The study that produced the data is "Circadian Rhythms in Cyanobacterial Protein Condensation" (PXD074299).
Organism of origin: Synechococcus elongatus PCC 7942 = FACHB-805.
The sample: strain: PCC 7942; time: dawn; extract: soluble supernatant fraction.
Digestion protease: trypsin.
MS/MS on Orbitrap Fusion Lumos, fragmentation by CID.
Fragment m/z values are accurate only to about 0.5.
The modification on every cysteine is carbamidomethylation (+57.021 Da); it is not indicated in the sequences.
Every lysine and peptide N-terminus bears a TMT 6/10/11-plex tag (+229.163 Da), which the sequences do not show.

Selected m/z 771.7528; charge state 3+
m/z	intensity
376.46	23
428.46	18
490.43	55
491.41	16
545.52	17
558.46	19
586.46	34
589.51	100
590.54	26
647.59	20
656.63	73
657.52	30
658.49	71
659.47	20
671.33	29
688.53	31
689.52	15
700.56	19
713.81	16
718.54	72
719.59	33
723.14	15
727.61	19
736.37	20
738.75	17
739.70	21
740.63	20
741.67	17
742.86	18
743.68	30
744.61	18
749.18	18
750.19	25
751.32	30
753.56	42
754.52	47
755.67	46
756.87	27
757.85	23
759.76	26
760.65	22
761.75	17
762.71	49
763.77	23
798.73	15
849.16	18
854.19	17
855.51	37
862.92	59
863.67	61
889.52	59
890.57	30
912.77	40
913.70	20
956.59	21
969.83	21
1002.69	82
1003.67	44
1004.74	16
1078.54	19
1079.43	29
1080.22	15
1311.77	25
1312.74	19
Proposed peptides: {"GGTLLW[Dioxidation]IPEETHEVNK": "90%"}
Mods: dioxidation on W6
Theoretical neutral mass: 2312.2418 Da
Error: -2.3 ppm
Share of listed intensity explained: 50%
Cleavages seen: 9 of 15
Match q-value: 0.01
Annotated peaks: 376.46: y1, 428.46: y5++, 490.43: y2, 491.41: y2 iso1, 558.46: b4, 586.46: y12+++, 589.51: y3, 590.54: y3 iso1, 647.59: y9-H2O++, 656.63: y9++, 700.56: y4-H2O, 718.54: y4, 719.59: y4 iso1, 798.73: b12++, 854.19: b13-H2O++, 855.51: y5, 862.92: b13++, 889.52: b6, 890.57: b6 iso1, 912.77: b14++, 956.59: y6, 969.83: b15++, 1002.69: b7, 1003.67: b7 iso1, 1311.77: y9, 1312.74: y9 iso1